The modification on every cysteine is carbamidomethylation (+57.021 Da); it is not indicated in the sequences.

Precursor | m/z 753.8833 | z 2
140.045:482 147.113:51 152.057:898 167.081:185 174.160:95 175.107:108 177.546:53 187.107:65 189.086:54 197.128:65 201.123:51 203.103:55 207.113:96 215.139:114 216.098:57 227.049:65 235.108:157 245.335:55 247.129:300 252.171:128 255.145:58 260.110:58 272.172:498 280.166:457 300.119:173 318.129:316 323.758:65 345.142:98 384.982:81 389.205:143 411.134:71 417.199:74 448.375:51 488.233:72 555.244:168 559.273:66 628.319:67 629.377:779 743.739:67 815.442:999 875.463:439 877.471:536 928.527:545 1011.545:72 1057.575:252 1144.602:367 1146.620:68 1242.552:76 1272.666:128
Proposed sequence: YAQSEIGEPFIPR
Assignment confidence: firm
Not ruled out: none close
Modifications: none
Monoisotopic mass: 1505.7514 Da
Mass error: +0.4 ppm
Intensity explained: 41%
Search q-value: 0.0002
From protein: Vang-like protein (vang-1, H2KY90)
Location: 33-45
Taxon: Caenorhabditis elegans
Neutral mass: 1505.752 Da
Order not shown by the fragments: Y1-A2, G7-E8, P9-I11, P12-R13
Ion assignments: y2 +PR = 272.172 | y5 +PFI = 629.377 | y7 +GE = 815.442 | y8 +I = 928.527 | y9 +E = 1057.575 | y10 +S = 1144.602 | y11 +Q = 1272.666 | b2 +YA = 235.108 | y2-NH3 = 255.145 | y11-NH3^2+ = 628.319 | a2 = 207.113 | internal QSE = 345.142

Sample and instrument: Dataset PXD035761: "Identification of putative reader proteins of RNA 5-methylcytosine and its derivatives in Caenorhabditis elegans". Biological source: Caenorhabditis elegans. Recorded for this sample: material: whole worm lysate, RNA bait pulldown; time: gravid adult; medium: NGM plates with E. coli HB101. The protein sample was treated with trypsin for digestion. The data come from Q Exactive. Processing: isotope clusters collapsed and converted to charge 1; other peaks left as measured.